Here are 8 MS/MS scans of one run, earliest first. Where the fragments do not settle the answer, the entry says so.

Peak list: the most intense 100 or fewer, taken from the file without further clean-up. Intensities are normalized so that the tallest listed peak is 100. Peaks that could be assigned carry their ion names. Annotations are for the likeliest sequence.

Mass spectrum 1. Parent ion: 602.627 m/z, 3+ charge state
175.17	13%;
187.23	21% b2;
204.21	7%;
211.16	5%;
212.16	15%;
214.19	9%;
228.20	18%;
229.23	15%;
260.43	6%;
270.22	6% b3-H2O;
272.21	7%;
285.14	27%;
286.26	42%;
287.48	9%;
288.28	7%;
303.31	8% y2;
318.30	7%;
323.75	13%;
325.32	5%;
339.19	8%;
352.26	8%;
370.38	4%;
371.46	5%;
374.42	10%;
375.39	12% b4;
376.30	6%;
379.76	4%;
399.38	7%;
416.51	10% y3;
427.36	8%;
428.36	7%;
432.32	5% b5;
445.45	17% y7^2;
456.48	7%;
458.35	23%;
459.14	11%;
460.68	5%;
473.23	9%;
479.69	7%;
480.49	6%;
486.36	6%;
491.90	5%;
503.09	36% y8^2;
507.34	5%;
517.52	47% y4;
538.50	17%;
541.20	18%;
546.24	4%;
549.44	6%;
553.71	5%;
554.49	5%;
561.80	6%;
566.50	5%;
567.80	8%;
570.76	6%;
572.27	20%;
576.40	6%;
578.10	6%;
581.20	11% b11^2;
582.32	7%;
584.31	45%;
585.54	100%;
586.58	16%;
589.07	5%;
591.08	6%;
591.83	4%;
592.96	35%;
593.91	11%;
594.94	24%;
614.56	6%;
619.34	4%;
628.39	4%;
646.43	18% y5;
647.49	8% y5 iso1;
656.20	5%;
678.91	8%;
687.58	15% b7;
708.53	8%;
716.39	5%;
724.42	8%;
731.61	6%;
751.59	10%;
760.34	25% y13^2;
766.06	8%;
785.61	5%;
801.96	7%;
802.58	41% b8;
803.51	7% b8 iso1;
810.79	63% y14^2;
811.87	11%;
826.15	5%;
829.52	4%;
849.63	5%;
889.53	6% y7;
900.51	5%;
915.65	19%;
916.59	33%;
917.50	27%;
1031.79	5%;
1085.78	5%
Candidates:
1. GETSGRVDDNEETIK(fo)K	65%
2. GETSGRVDDNEET(fo)IKK	20%
These differ only in where the modification sits.
Measured neutral mass: 1804.859 Da

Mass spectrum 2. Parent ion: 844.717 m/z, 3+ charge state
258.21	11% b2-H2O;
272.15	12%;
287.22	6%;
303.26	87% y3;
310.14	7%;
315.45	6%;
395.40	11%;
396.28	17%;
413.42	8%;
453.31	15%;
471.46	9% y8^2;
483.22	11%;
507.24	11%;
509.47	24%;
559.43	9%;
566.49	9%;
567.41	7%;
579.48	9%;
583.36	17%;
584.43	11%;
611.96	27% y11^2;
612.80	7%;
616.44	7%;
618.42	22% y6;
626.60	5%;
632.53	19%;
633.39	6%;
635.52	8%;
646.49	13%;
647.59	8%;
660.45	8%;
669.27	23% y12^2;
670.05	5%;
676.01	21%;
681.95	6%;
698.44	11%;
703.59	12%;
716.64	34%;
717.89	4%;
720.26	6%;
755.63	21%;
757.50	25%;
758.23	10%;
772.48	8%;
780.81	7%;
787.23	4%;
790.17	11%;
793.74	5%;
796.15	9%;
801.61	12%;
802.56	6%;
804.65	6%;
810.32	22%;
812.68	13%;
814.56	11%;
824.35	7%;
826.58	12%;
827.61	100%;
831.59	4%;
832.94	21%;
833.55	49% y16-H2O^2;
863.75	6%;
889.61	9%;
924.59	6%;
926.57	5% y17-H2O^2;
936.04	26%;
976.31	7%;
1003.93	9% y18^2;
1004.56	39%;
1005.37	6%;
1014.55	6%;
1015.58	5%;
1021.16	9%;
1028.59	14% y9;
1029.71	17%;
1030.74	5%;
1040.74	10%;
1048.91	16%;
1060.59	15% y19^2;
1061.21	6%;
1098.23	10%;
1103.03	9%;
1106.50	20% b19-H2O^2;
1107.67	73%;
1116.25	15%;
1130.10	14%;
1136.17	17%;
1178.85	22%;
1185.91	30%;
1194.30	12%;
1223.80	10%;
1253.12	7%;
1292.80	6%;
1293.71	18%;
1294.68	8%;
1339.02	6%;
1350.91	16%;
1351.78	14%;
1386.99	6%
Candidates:
1. QFHLHWGSSDDHGSEH(cam)TVDGVK	10%
2. QFHLHWGSSDDH(cam)GSEHTVDGVK	10%
3. QFHLH(cam)WGSSDDHGSEHTVDGVK	5%
4. QFHLHWGSSDDHGSE(cam)HTVDGVK	5%
These differ only in where the modification sits.
Measured neutral mass: 2531.129 Da

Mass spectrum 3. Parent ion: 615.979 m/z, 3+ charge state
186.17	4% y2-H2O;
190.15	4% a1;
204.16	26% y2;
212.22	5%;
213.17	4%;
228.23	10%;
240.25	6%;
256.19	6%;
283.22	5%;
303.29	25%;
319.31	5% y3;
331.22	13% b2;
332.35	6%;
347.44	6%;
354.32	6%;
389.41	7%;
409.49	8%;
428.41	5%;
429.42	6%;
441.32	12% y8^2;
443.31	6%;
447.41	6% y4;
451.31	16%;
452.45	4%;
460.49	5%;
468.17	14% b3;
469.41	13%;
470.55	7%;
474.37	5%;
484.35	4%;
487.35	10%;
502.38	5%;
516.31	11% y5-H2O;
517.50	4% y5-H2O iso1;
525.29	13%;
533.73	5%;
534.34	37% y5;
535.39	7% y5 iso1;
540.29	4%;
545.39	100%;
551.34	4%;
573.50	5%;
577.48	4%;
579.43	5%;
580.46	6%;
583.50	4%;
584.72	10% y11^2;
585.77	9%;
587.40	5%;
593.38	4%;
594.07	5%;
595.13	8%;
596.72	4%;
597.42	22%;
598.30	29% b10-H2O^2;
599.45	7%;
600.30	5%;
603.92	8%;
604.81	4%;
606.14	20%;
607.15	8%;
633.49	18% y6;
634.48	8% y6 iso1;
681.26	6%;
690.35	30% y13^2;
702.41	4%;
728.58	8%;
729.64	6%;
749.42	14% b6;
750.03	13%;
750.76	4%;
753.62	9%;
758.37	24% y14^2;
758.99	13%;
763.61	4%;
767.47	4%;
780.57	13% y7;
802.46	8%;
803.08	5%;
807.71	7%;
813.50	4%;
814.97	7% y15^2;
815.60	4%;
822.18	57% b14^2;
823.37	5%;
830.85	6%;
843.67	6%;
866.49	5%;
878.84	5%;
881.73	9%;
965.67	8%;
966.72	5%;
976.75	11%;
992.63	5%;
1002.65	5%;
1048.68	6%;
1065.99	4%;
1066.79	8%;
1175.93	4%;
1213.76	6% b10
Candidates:
1. (cam)-C(cam)LHPLASETFVSKDGK	75%
Measured neutral mass: 1844.915 Da

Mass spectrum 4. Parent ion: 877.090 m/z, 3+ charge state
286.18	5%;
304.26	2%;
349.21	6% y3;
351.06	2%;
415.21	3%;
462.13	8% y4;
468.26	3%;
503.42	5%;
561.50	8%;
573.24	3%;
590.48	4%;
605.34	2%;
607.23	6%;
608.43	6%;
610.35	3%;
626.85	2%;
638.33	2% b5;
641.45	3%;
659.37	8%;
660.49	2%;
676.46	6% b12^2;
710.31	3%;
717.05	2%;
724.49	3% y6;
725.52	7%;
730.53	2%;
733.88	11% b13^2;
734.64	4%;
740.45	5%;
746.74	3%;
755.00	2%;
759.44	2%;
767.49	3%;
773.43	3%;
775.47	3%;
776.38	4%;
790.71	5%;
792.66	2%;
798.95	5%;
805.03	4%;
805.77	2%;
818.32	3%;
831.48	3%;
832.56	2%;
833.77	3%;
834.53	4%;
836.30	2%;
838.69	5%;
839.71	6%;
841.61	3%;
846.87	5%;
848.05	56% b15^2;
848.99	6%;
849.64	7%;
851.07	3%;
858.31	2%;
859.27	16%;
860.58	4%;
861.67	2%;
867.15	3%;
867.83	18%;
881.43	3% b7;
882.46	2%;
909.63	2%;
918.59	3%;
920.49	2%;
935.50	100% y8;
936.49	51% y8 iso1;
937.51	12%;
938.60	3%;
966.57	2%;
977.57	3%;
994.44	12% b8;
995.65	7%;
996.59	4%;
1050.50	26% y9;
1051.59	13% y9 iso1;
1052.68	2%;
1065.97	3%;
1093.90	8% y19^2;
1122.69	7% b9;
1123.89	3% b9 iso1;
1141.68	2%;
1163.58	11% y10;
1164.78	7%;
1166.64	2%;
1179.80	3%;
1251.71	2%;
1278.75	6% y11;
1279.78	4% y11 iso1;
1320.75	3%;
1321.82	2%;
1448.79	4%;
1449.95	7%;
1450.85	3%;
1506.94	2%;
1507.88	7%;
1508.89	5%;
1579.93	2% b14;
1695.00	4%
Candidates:
1. TDLNH(cam)ENLKGGDDLDPNYVLSSR	40%
2. (cam)-TDLNHENLKGGDDLDPNYVLSSR	35%
3. TD(cam)LNHENLKGGDDLDPNYVLSSR	10%
These differ only in where the modification sits.
Measured neutral mass: 2628.248 Da

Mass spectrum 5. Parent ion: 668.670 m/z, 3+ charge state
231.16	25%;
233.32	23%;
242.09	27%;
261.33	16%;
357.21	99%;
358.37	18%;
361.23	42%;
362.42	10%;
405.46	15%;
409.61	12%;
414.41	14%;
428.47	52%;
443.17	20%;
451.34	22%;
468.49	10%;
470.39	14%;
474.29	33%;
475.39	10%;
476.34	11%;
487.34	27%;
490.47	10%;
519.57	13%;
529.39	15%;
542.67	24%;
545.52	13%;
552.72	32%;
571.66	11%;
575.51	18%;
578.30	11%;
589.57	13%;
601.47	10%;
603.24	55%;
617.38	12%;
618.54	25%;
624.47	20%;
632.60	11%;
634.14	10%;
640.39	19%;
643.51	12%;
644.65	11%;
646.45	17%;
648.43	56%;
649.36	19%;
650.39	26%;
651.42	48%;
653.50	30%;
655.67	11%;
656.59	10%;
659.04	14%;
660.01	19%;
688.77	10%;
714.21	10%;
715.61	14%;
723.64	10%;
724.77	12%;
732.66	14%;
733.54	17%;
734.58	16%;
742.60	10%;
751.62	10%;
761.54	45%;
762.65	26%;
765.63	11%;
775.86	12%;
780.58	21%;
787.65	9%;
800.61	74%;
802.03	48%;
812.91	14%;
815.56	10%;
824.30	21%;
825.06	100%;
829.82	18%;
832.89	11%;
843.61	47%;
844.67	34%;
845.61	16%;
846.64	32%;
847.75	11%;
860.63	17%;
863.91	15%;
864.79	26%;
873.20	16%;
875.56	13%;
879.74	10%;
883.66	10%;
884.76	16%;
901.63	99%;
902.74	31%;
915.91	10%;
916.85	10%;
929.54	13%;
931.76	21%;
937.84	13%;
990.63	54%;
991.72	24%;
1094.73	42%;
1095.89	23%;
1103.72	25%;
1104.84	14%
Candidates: not identified
Measured neutral mass: 2002.988 Da

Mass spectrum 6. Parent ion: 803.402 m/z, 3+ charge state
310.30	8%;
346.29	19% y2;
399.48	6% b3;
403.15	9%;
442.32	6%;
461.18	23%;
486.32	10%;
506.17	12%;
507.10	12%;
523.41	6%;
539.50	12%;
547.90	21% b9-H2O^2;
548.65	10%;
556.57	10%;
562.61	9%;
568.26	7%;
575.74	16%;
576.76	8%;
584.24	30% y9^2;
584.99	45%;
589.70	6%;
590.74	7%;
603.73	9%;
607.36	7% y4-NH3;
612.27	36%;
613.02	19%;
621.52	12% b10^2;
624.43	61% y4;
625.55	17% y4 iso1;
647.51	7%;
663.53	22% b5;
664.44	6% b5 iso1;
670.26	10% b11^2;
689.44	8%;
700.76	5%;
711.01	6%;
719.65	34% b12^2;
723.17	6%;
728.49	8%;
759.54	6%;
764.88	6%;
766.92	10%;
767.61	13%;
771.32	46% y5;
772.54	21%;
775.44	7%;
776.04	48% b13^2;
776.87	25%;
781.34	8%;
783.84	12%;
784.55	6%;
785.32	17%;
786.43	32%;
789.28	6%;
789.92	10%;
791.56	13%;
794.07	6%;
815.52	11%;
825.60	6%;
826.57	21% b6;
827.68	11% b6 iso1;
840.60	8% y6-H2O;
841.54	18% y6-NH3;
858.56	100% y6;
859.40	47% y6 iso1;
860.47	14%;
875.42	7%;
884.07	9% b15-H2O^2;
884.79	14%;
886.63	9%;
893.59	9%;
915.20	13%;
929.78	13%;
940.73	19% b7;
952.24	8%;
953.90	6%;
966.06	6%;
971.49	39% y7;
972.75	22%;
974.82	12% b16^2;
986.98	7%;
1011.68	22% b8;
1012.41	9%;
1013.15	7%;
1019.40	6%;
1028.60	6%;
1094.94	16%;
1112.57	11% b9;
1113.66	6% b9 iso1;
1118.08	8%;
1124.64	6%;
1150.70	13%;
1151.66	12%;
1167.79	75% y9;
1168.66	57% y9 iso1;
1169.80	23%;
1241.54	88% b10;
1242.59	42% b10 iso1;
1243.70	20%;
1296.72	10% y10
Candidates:
1. RLETYYNATEPVISFYDK(carb)R	90%
Measured neutral mass: 2407.184 Da
Stretches of unproven order: R1-E3, T4-Y5, K18-R19

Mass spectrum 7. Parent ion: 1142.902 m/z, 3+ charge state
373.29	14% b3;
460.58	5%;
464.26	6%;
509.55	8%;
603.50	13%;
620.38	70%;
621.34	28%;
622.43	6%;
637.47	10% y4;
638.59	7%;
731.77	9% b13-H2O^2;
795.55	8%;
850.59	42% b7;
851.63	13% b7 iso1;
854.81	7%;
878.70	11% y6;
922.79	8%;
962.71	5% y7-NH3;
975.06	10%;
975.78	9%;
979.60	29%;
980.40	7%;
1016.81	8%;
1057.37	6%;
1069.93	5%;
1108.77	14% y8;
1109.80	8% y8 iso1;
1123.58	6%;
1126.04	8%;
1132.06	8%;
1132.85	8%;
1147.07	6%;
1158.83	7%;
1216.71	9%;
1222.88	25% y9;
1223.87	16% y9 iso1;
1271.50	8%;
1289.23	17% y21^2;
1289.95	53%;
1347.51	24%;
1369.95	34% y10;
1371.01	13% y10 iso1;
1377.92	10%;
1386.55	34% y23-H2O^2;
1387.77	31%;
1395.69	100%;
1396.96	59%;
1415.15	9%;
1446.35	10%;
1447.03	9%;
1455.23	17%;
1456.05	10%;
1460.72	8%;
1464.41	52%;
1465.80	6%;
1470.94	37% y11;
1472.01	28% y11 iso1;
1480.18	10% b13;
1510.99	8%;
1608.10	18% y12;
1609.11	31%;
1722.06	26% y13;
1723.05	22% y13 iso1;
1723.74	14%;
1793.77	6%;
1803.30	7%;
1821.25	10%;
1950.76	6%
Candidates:
1. C(cam)VIKHPN(deam)GTQETILLNHTFNETQIEWFR	25%
2. C(cam)VIKHPNGTQETILLNHTFN(deam)ETQIEWFR	5%
3. C(cam)VIKHPNGTQETILLN(deam)HTFNETQIEWFR	5%
These differ only in where the modification sits.
Measured neutral mass: 3425.684 Da

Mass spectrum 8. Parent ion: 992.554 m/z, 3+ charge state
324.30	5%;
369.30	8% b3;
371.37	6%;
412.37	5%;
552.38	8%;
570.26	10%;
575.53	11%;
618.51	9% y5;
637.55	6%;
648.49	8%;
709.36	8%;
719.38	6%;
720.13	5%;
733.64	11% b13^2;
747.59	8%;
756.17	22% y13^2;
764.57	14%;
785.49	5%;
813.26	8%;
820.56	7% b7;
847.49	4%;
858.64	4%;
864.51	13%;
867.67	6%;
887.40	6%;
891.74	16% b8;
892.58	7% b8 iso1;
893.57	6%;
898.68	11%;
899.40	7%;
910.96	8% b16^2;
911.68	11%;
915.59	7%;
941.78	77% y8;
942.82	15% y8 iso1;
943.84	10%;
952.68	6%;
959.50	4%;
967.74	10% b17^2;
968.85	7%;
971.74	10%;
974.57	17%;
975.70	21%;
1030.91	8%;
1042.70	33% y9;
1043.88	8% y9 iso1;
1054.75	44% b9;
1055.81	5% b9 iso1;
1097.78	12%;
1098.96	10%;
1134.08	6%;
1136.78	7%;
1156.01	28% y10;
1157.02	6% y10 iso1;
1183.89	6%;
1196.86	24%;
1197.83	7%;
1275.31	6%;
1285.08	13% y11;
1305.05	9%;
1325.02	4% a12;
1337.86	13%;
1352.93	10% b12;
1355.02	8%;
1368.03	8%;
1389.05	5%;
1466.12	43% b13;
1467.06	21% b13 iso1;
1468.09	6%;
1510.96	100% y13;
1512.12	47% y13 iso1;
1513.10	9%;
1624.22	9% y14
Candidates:
1. (cam)-VLVAQHDAYKGLLPEELTPLILETQK	30%
Measured neutral mass: 2974.640 Da

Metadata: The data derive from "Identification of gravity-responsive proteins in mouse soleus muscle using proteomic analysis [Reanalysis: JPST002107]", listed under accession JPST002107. Sample: Mus musculus. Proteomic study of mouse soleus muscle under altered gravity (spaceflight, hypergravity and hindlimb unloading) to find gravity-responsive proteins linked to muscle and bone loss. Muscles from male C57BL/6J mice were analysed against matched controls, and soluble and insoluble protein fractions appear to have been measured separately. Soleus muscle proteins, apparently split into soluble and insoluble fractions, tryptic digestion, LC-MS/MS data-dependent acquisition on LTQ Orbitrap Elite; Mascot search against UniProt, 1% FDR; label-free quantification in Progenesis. Experimental condition: strain: C57BL/6J; material: soleus muscle; treatment: spaceflight. Proteins were cut into peptides with trypsin. Run on LTQ Orbitrap Elite. Low-resolution MS/MS; allow 0.5 m/z on fragment masses.